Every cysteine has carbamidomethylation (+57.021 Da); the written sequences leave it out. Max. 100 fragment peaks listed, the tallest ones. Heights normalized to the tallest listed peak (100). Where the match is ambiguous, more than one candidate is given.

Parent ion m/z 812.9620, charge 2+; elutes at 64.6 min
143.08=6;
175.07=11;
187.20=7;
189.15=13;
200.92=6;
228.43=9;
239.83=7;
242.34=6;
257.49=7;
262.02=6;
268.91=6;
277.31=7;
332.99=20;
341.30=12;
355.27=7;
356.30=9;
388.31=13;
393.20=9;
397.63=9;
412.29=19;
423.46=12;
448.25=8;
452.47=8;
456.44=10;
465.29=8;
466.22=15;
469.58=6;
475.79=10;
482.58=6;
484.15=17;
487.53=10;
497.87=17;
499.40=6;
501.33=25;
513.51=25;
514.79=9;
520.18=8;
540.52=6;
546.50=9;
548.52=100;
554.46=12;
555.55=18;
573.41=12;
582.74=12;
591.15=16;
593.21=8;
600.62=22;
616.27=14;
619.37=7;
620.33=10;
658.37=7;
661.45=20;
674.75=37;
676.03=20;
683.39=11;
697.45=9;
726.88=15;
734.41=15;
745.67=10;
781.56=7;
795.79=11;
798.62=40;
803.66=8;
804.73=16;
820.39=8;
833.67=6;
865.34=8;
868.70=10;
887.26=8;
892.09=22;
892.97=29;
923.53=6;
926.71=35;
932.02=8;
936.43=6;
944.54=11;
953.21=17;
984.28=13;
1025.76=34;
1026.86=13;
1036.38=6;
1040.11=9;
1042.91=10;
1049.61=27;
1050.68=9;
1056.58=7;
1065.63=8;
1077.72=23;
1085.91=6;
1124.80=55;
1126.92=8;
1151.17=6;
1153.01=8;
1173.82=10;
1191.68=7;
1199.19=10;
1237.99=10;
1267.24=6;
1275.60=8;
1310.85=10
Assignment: STAQLVVQHLPYLR
Assignment confidence: 99%
Other contenders: n/a
PTMs: none | Formula: C74H121N21O20 | Calculated monoisotopic mass: 1623.9097 Da | Precursor error: -0.1 ppm | Matched intensity: 34% | Source protein: Regulatory protein PhyR (phyR, A0A1S1P885) | Taxon: Methylorubrum extorquens | Measured neutral mass: 1623.909 Da
Peak identities: {"175.07": "y1+", "189.15": "b2+", "242.34": "b3-H2O+", "388.31": "b4+", "501.33": "b5+", "513.51": "y8++", "548.52": "y4+", "600.62": "b6+", "661.45": "y5+", "781.56": "y6-NH3+", "798.62": "y6+", "926.71": "y7+", "1025.76": "y8+", "1026.86": "y8+ 13C", "1077.72": "b10+", "1124.80": "y9+", "1237.99": "y10+"}

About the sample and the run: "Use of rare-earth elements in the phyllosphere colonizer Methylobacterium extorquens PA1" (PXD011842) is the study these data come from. Sample origin: Methylorubrum extorquens PA1. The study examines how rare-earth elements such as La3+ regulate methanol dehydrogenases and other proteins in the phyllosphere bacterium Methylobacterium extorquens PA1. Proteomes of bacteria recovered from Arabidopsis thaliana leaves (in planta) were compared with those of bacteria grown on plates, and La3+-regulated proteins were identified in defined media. Digested with trypsin. Instrument used: Orbitrap Fusion. Fragmentation used: HCD. Low-resolution MS/MS; allow 0.5 m/z on fragment masses.